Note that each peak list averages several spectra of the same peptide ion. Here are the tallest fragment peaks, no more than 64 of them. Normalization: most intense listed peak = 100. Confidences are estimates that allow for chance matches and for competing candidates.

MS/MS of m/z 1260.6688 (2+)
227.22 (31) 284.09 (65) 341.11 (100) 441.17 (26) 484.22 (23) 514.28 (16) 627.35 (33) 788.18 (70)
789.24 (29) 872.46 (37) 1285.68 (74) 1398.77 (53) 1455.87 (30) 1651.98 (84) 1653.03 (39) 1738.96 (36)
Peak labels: [(788.18, "y7"), (1285.68, "y12"), (1398.77, "y13 +L"), (1651.98, "y16 +PGV"), (1738.96, "y17 +S"), (789.24, "y7 iso1"), (1653.03, "y16 iso1")]
Possible identities:
  ENVPGEGVSPGVLGTLLISNLDPSR, uncertain, 60%

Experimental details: The sample analysed here came from Zea mays. Note that fragmentation was by HCD. Fragment masses are of low resolution, good to about 0.5 m/z.